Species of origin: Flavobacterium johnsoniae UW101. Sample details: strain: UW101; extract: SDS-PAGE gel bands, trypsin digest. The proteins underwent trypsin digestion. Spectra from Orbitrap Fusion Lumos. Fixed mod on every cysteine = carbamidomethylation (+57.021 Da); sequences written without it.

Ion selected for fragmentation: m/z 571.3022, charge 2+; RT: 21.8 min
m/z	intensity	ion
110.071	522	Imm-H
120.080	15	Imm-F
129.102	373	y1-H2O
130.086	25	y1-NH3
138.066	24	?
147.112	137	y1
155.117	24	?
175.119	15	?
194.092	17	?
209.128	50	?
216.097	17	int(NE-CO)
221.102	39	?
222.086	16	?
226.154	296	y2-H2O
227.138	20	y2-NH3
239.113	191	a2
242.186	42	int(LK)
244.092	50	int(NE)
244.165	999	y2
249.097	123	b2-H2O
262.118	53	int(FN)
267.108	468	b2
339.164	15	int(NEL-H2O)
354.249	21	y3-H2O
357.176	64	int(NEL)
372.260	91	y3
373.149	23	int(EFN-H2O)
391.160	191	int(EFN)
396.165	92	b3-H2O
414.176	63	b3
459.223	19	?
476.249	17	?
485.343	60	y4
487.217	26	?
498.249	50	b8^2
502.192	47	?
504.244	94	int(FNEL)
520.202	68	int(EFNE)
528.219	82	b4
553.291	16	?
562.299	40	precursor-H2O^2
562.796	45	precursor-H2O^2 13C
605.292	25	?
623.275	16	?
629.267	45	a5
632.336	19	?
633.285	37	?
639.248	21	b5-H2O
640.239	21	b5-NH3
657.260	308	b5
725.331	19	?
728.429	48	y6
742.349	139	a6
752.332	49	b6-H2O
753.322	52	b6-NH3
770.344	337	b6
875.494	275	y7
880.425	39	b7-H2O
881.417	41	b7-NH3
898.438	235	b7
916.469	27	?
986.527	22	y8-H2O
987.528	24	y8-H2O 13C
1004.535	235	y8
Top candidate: HEFNELKPK, confident
Mods: none
Formula: C52H80N14O15
Calculated monoisotopic mass: 1140.5928 Da
Error: -2.5 ppm
Bond coverage: 8 of 8
From protein: Protein translocase subunit SecA (secA, A5F9W6)
Taxon: Flavobacterium johnsoniae
Observed mass: 1140.590 Da
Stretches of unproven order: none